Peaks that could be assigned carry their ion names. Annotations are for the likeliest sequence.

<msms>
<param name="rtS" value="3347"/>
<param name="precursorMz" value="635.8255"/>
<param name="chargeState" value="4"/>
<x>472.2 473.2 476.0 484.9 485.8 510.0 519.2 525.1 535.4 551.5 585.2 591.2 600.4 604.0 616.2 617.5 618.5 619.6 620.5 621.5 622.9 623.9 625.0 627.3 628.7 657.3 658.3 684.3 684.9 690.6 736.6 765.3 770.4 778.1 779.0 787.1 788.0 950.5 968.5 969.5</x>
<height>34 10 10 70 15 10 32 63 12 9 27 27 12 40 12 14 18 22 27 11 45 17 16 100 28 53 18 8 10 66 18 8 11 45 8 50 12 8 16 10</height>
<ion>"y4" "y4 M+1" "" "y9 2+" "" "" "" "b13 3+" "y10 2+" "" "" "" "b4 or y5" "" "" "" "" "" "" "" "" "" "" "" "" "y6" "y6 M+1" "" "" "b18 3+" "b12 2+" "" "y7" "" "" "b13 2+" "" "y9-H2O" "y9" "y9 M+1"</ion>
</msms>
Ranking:
- [TMT6plex]-SSPVNNHHSPGQTPTLGQPEAR | probable, 90%
Mods: a TMT 6/10/11-plex tag on the N-terminus
Formula: C104[13C]4H171N34[15N]O36
Precursor mass error: -0.1 ppm
Intensity explained: 44%
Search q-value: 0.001
Neutral mass: 2539.273 Da

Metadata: Derived from Homo sapiens. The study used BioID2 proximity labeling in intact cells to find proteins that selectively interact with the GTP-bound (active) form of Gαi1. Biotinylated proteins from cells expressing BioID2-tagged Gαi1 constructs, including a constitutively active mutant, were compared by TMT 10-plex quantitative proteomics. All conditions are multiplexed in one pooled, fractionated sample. Cleavage enzyme: trypsin. Fragment spectra were generated by CID and measured on Orbitrap Fusion. Fragment masses are of low resolution, good to about 0.5 m/z.